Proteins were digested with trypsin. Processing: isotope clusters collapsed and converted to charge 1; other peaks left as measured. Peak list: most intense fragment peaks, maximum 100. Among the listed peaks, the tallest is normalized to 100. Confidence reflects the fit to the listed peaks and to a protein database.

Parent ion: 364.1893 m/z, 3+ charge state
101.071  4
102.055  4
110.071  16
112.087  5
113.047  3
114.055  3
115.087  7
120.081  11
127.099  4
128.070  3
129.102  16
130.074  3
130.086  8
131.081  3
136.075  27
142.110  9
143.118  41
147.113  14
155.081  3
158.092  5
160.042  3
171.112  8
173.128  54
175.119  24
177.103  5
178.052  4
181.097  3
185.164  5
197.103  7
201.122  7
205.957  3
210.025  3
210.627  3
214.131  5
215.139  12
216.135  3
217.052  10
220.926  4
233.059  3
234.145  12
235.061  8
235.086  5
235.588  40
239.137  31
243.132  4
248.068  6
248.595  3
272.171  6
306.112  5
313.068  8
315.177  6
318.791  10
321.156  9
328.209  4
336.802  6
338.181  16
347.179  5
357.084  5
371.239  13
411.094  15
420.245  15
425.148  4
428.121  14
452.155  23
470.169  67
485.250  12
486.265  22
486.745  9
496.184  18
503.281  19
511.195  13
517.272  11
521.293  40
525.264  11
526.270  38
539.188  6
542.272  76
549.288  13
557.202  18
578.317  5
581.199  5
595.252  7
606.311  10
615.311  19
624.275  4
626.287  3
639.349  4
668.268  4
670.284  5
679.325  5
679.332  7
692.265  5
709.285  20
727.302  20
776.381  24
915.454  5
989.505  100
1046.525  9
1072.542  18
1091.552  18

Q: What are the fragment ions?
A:
mz,ion
110.071,imm(H)
112.087,imm(R-NH3)
120.081,imm(F)
131.081,a2
136.075,imm(Y)
158.092,b3(2+)
175.119,y1
315.177,b3
321.156,y2-NH3
338.181,y2
485.250,y3
486.745,y8-NH3(2+)
521.293,a5
542.272,y4
549.288,b5
578.317,a6
606.311,b6
679.332,y5
776.381,y6
915.454,y7-NH3
989.505,y8

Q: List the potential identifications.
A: {"TGRPHGFYR": "99%"}

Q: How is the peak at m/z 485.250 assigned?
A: Ion: y3. m/z: 485.250. Corresponds to the last 3 residues (FYR), charge 1+.